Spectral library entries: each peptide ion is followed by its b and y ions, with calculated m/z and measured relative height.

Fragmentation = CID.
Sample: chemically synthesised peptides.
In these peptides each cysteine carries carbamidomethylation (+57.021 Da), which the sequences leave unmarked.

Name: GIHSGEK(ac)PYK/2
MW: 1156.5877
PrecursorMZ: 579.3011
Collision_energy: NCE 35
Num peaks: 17
291.138 2 b(6)^2+
308.172 14 b(3)
310.176 2 y(2)
395.204 8 b(4)
407.229 13 y(3)
424.717 3 b(8)^2+
425.719 2 y(7)^2+
452.225 1 b(5)
494.248 100 y(8)^2+
506.248 1 b(9)^2+
550.790 2 y(9)^2+
706.377 3 y(5)
751.373 14 b(7)
763.398 20 y(6)
850.430 48 y(7)
987.489 5 y(8)
1011.489 7 b(9)

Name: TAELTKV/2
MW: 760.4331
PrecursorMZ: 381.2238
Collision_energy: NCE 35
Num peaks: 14
118.086 7 y(1)
173.092 42 b(2)
246.181 6 y(2)
295.181 2 y(5)^2+
302.135 13 b(3)
322.684 21 b(6)^2+
330.700 2 y(6)^2+
347.229 13 y(3)
415.219 7 b(4)
460.313 24 y(4)
516.266 10 b(5)
589.356 100 y(5)
644.361 23 b(6)
660.393 4 y(6)

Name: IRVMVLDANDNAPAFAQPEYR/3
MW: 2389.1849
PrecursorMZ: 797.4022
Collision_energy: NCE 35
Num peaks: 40
338.182 9 y(2)
455.725 2 y(7)^2+
467.225 2 y(3)
500.301 3 b(4)
539.769 100 y(9)^2+
564.278 85 y(4)
575.288 9 y(10)^2+
599.370 7 b(5)
621.319 7 b(11)^2+
632.309 2 y(11)^2+
656.838 72 b(12)^2+
689.823 1 y(12)^2+
692.336 27 y(5)
705.364 3 b(13)^2+
712.454 6 b(6)
740.882 11 b(14)^2+
746.844 3 y(13)^2+
763.373 29 y(6)
782.363 6 y(14)^2+
814.417 11 b(15)^2+
827.481 6 b(7)
839.876 3 y(15)^2+
849.935 23 b(16)^2+
896.418 6 y(16)^2+
898.518 4 b(8)
910.442 23 y(7)
913.965 90 b(17)^2+
962.491 2 b(18)^2+
981.479 7 y(8)
1011.473 1 y(18)^2+
1012.561 3 b(9)
1027.012 8 b(19)^2+
1078.532 94 y(9)
1108.544 8 b(20)^2+
1127.588 3 b(10)
1149.569 4 y(10)
1241.631 5 b(11)
1263.612 2 y(11)
1312.668 43 b(12)
1480.758 2 b(14)

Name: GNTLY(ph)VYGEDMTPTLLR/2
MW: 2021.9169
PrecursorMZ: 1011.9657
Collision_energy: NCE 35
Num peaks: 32
288.203 2 y(2)
386.203 1 b(4)
401.287 4 y(3)
502.335 2 y(4)
538.276 2 y(9)^2+
599.388 100 y(5)
629.233 8 b(5)
648.319 3 y(11)^2+
697.853 1 y(12)^2+
700.435 36 y(6)
728.302 12 b(6)
819.368 5 y(13)^2+
831.476 19 y(7)
875.910 10 y(14)^2+
891.365 21 b(7)
926.434 9 y(15)^2+
946.503 49 y(8)
948.386 17 b(8)
983.455 27 y(16)^2+
1075.545 19 y(9)
1077.429 15 b(9)
1132.567 75 y(10)
1192.456 9 b(10)
1295.630 63 y(11)
1323.496 17 b(11)
1394.698 44 y(12)
1424.544 39 b(12)
1622.644 1 b(14)
1637.728 20 y(13)
1735.729 8 b(15)
1750.812 2 y(14)
1848.812 8 b(16)

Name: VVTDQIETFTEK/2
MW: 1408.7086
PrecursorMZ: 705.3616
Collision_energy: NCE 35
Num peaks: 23
199.144 1 b(2)
276.155 2 y(2)
300.192 5 b(3)
377.203 19 y(3)
415.219 5 b(4)
498.256 6 y(8)^2+
524.271 19 y(4)
543.277 11 b(5)
555.769 1 y(9)^2+
606.293 45 y(10)^2+
625.319 38 y(5)
656.361 37 b(6)
754.362 75 y(6)
785.404 15 b(7)
867.446 45 y(7)
886.452 7 b(8)
995.504 22 y(8)
1033.520 10 b(9)
1110.531 23 y(9)
1134.568 3 b(10)
1211.579 100 y(10)
1263.610 3 b(11)
1310.647 1 y(11)

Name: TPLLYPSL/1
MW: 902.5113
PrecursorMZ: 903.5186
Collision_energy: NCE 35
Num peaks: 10
312.192 12 b(3)
316.187 11 y(3)
425.276 18 b(4)
479.250 33 y(4)
588.339 100 b(5)
592.334 3 y(5)
685.392 4 b(6)
705.418 2 y(6)
772.424 4 b(7)
802.471 1 y(7)

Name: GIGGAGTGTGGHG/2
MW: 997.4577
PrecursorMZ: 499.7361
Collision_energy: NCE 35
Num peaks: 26
171.113 11 b(2)
213.098 4 y(2)
228.134 5 b(3)
243.109 10 y(6)^2+
270.120 3 y(3)
285.156 7 b(4)
327.141 11 y(4)
356.193 29 b(5)
357.662 6 y(9)^2+
386.173 5 y(10)^2+
413.214 11 b(6)
414.683 84 y(11)^2+
428.189 13 y(5)
462.220 29 b(12)^2+
471.225 6 y(12)^2+
485.210 42 y(6)
514.262 7 b(7)
571.283 3 b(8)
586.258 21 y(7)
643.279 100 y(8)
672.331 5 b(9)
714.317 22 y(9)
729.353 1 b(10)
771.338 15 y(10)
786.374 2 b(11)
828.359 77 y(11)

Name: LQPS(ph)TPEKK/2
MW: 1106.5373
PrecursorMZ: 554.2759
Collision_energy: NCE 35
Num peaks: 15
242.150 28 b(2)
275.208 2 y(2)
301.679 1 y(5)^2+
385.178 11 y(6)^2+
433.705 8 y(7)^2+
481.223 3 b(8)^2+
497.734 7 y(8)^2+
501.303 12 y(4)
506.201 100 b(4)
602.351 2 y(5)
704.302 3 b(6)
769.349 10 y(6)
833.344 3 b(7)
866.402 67 y(7)
961.439 1 b(8)

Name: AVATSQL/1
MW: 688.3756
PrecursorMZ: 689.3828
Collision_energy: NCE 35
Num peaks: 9
242.150 10 b(3)
260.160 12 y(2)
343.198 19 b(4)
347.193 17 y(3)
430.230 24 b(5)
448.240 38 y(4)
519.277 51 y(5)
558.288 100 b(6)
618.346 4 y(6)